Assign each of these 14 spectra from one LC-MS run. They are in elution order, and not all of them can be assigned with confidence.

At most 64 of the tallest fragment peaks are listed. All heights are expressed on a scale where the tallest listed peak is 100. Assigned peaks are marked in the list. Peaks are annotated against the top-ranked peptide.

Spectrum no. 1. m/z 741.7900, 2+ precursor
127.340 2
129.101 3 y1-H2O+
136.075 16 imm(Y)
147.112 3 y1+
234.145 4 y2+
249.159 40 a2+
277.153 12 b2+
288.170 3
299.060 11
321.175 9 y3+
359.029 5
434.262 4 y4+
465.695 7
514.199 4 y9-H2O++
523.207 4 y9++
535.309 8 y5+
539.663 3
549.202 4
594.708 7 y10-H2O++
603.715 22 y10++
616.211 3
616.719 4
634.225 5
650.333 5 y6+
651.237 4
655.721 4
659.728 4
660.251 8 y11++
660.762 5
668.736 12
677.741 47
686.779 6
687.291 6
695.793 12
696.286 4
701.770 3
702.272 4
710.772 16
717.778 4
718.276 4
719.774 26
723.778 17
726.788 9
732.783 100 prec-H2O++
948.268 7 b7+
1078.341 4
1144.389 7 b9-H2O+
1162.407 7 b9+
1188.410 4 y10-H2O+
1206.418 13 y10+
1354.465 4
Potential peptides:
#1 YIC(cm)DNQDTISSK and a calcium ion in place of two protons (+37.947 Da), position not fixed by the fragments, probability 90%
Protein match: Albumin (ALB, P02769)
Taxon: Bos taurus

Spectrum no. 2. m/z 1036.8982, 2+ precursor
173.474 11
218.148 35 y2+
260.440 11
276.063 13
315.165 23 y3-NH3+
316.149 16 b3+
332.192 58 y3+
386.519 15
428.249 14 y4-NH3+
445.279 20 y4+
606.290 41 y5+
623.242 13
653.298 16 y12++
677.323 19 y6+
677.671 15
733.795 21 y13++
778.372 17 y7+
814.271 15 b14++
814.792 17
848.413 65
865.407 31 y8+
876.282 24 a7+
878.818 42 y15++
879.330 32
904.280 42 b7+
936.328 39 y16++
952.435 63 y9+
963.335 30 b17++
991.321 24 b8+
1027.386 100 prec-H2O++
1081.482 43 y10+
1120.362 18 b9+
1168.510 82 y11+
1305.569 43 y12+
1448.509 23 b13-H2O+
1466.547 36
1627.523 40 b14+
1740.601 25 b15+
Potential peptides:
#1 SLDEC(cm)C(cm)HSESSTAC(cm)LNAK with an M+1 precursor, probability 99%
Protein match: Vitamin D-binding protein (GC, Q3MHN5)
Taxon: Bos taurus
Order taken from the database: S1-L2, E4-C5

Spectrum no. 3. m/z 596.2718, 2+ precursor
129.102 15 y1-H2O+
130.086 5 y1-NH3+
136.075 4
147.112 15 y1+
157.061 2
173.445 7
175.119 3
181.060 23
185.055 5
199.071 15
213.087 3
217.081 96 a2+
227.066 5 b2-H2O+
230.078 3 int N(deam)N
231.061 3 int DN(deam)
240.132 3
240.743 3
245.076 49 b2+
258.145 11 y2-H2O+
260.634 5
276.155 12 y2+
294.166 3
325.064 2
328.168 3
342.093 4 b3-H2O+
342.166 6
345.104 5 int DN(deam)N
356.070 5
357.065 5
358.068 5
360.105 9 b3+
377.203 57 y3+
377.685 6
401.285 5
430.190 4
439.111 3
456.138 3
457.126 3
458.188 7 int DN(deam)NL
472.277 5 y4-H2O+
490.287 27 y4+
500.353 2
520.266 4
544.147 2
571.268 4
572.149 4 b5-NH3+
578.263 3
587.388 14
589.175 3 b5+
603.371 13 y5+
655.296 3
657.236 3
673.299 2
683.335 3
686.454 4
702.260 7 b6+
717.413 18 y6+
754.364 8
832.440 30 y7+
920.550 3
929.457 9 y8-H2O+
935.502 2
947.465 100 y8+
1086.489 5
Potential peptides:
#1 DEDN(deam)NLLTEK, probability 95%
Precursor error: -1.0 ppm
Protein match: SPARC (SPARC, P09486)
Taxon: Homo sapiens
Order taken from the database: D1-E2

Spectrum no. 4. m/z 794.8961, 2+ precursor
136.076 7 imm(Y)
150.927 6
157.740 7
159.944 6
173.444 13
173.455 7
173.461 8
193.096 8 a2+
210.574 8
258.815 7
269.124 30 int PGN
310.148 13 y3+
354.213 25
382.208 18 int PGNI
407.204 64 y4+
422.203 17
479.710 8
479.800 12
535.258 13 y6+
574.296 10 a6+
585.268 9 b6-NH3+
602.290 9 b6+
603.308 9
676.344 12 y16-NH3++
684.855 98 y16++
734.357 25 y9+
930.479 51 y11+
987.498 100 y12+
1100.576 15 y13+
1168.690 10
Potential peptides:
#1 GYPGNIGPVGAAGAPGPH, probability 90%
Precursor error: -1.1 ppm
Protein match: Collagen alpha-2(I) chain (COL1A2, P08123)
Taxon: Homo sapiens
Order taken from the database: G1-Y2, P3-N5, P8-V9, G10-A12, G13-A14, G16-H18

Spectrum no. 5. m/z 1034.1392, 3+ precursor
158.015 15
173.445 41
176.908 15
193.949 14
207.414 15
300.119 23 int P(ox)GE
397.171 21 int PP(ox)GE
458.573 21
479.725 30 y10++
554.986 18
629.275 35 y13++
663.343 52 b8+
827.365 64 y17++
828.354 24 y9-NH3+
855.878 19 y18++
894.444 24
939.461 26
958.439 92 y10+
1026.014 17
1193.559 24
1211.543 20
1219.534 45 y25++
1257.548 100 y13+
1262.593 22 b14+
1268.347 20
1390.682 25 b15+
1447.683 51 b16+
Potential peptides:
#1 GLP(ox)GPPGAP(ox)GPQGFQGPP(ox)GEP(ox)GEP(ox)GASGP(ox)MGPR, probability 25%
#2 GLP(ox)GPPGAP(ox)GPQGFQGP(ox)PGEP(ox)GEP(ox)GASGPM(ox)GPR, probability 5%
The site of the modification is ambiguous.

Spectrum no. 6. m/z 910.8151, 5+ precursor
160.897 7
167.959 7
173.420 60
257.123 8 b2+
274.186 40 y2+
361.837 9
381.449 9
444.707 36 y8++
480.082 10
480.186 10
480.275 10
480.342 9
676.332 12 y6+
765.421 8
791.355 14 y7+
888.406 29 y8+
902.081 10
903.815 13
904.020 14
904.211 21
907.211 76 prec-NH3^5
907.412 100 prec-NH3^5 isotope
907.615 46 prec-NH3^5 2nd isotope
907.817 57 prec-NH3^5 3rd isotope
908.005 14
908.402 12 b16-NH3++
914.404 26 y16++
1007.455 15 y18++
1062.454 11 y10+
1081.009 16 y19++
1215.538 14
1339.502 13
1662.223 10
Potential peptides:
#1 QQTQHAVEGDC(cm)DIHVLKQDGQFSVLFTKC(cm)DSSPDSAEDVR with an M+1 precursor, probability 50%

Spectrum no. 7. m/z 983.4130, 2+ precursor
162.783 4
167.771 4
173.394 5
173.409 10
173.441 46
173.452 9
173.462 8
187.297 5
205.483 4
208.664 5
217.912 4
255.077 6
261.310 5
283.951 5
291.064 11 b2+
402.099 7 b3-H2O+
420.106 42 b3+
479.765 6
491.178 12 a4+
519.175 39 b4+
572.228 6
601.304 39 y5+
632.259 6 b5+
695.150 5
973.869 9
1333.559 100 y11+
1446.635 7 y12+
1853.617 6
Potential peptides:
#1 C(cm)EEVIPDEEFDPQNSR with an M+1 precursor, probability 90%
Protein match: Latent-transforming growth factor beta-binding protein 2 (LTBP2, Q14767)
Taxon: Homo sapiens
Order taken from the database: C1-E2, P6-D11, P12-R16

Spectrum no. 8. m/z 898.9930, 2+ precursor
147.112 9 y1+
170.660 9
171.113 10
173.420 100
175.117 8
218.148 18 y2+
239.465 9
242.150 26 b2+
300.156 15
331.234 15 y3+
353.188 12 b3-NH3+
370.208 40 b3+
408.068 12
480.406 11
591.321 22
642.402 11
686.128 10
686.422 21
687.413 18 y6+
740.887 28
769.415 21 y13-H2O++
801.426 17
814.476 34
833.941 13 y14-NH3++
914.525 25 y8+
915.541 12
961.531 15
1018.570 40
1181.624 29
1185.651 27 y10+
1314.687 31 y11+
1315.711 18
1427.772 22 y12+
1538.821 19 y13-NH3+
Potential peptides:
#1 LQQLEDK(fo)LNNELLAK, probability 90%
Precursor error: +1.9 ppm
Protein match: Alpha-1-antiproteinase (SERPINA1, P34955)
Taxon: Bos taurus
Order taken from the database: L1-Q2, D6-K7, L8-N9, N10-L12

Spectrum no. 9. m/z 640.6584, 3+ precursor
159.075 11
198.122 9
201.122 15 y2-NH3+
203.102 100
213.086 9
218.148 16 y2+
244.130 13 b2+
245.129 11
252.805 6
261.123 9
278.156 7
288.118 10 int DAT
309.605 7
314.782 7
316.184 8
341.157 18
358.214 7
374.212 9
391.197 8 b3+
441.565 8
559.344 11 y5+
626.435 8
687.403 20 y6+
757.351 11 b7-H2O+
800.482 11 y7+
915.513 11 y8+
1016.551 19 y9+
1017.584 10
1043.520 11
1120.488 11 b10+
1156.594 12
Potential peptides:
#1 GK(cm)FPDATETDLQELVAK, probability 70%

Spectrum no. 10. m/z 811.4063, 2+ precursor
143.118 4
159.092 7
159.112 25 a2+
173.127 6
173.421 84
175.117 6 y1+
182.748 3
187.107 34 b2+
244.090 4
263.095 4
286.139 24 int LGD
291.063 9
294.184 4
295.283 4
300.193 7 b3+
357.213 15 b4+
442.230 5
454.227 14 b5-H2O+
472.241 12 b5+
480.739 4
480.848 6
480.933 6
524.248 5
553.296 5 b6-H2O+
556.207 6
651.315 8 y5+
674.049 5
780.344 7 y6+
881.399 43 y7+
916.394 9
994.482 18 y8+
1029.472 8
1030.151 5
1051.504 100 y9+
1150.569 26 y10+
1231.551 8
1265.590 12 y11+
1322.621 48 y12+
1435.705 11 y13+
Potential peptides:
#1 SVLGDVGITEVFS(fo)DR, probability 60%
#2 SVLGDVGIT(fo)EVFSDR, probability 10%
The site of the modification is ambiguous.

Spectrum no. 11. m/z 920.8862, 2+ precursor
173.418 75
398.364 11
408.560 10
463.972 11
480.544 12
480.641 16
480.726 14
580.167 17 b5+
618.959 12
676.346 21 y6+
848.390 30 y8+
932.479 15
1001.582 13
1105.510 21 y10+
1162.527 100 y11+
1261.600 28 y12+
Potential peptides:
#1 SC(cm)VC(cm)AVGWAGN(deam)GILC(cm)GR, probability 90%
Precursor error: -0.6 ppm
Protein match: Cartilage oligomeric matrix protein (COMP, P49747)
Taxon: Homo sapiens
Order taken from the database: S1-A5, W8-A9, G10-N11, G12-R17

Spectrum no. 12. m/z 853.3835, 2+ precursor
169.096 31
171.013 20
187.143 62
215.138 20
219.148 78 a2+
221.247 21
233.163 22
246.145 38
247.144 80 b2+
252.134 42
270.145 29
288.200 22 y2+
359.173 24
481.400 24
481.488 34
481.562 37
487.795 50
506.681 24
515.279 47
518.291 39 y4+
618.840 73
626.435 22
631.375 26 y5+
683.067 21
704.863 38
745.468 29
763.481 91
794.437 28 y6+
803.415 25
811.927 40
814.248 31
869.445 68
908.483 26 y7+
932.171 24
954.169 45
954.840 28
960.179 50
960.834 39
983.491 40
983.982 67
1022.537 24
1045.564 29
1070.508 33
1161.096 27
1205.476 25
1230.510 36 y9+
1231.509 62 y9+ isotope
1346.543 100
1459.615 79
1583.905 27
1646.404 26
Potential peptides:
#1 VFLDC(cm)C(cm)NYITELR with an M+1 precursor, probability 99%
Protein match: Complement C3 (C3, P01024)
Taxon: Homo sapiens
Order taken from the database: V1-F2, L3-D4, T10-E11, L12-R13

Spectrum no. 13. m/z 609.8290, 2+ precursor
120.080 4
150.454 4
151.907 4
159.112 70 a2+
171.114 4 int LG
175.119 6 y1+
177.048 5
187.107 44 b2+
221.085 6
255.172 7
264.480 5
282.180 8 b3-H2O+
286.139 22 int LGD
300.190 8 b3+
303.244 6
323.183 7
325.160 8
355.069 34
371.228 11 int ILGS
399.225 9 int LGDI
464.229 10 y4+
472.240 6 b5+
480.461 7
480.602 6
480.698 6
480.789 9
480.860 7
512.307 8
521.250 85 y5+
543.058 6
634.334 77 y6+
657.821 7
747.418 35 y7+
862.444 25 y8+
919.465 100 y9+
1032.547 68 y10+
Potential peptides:
#1 SVLGDILGSAMR, probability 99%
Precursor error: -0.3 ppm
Protein match: Alpha-2-macroglobulin (A2M, Q7SIH1)
Taxon: Bos taurus
Order taken from the database: S1-V2, S9-M11

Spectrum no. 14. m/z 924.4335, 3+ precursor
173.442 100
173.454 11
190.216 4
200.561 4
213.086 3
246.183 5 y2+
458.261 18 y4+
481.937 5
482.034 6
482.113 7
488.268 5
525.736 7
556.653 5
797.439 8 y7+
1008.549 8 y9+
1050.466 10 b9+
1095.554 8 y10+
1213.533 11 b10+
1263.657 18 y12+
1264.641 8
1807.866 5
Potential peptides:
#1 TPMEIFVC(cm)AYFM(ox)PASPNPELPDVK with an M+1 precursor, probability 85%
Protein match: Vitamin D-binding protein (GC, Q3MHN5)
Taxon: Bos taurus
Order taken from the database: T1-A9, F11-M12, P13-A14, P16-N17, P18-L20, P21-D22, V23-K24

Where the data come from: Biological source: Homo sapiens. Cleaved with trypsin. Spectra were acquired on Orbitrap Fusion.